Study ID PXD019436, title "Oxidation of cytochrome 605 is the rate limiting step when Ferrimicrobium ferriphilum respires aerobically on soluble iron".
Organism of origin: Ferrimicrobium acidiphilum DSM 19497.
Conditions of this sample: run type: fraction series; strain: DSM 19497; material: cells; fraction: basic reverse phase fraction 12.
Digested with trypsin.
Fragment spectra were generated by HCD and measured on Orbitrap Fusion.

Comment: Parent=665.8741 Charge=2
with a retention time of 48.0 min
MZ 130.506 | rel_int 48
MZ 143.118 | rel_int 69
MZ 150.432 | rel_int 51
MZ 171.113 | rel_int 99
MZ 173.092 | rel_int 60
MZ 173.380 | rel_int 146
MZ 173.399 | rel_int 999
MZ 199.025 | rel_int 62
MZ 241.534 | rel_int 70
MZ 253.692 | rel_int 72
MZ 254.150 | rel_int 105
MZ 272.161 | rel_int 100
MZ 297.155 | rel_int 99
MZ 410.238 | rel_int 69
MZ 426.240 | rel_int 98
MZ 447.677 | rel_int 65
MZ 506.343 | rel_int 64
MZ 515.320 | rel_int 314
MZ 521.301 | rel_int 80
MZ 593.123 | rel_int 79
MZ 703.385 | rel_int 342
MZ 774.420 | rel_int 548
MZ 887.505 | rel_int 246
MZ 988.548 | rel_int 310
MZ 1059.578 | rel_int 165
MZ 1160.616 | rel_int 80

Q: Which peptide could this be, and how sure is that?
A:
- VATATLAGMPSLAK (99%)

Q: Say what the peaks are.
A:
774.42 → y8
703.39 → y7
515.32 → y5
988.55 → y10
887.51 → y9
1059.58 → y11
254.15 → b3-H2O
272.16 → b3
171.11 → b2
426.24 → b5-H2O
143.12 → a2
173.09 → int AT

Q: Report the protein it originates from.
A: 3,4-dehydroadipyl-CoA semialdehyde dehydrogenase (boxD, A0A0D8FS84), residues 168 to 181.

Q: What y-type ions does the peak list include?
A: y5, y7, y8, y9, y10 and y11.

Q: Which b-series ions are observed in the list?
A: b2 and b3.

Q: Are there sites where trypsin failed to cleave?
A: The peptide contains none.